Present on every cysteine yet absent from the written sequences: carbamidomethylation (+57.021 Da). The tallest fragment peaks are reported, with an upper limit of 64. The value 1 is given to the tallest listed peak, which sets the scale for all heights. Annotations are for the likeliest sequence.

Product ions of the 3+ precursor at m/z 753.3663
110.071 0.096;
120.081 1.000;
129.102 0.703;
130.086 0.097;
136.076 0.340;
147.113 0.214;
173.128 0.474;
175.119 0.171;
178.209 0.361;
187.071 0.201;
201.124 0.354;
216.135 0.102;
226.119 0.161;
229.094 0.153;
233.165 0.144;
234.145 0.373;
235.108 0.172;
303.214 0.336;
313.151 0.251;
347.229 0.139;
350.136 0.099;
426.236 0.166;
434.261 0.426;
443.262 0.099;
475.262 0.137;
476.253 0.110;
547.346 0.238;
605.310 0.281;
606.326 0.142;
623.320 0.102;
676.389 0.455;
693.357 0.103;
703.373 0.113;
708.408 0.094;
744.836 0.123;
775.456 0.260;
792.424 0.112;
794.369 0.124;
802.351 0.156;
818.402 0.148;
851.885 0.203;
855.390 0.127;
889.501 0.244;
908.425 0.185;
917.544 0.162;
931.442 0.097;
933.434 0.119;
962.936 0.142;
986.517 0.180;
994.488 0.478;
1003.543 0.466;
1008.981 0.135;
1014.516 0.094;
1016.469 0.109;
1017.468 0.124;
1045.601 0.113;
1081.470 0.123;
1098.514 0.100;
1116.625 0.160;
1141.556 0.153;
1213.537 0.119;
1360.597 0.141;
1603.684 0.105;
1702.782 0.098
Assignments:
y1 +K	147.113
y2 +S	234.145
y8	855.390
y10 +DK	1098.514
y11 +D	1213.537
y12 +F	1360.597
y14(2+) +GA	744.836
y15 +D	1603.684
y15(2+)	802.351
y16 +V	1702.782
y16(2+)	851.885
y17(2+) +I	908.425
y1-H2O	129.102
y1-NH3	130.086
y2-H2O	216.135
y10-NH3	1081.470
b13-H2O(2+)	693.357
immonium F	120.081
Shortlist: {"[+42.0106]-TVSLIVDGAFDDKGFNESSSK": "99%"}
Modifications: acetylation on the N-terminus
Molecular formula: C98H152N24O37
Calculated monoisotopic mass: 2257.0750 Da
Precursor error: +0.9 ppm
Intensity explained: 31%
Backbone bonds with an ion: 10 of 20
Order not fixed by the main ion series: T1-L4, G8-A9, D12-K13, G14-S19

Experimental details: Organism: Borreliella burgdorferi. Cultured spirochetes; membrane proteins enriched by surface biotinylation, total proteome fractionated by high pH reversed-phase chromatography; tryptic digests analysed by LC-MS/MS (Q Exactive and other instruments). Conditions of this sample: run type: fraction series; strain: B31-5A4; extract: total proteome, high pH reversed-phase fractionation; fraction: fraction 12.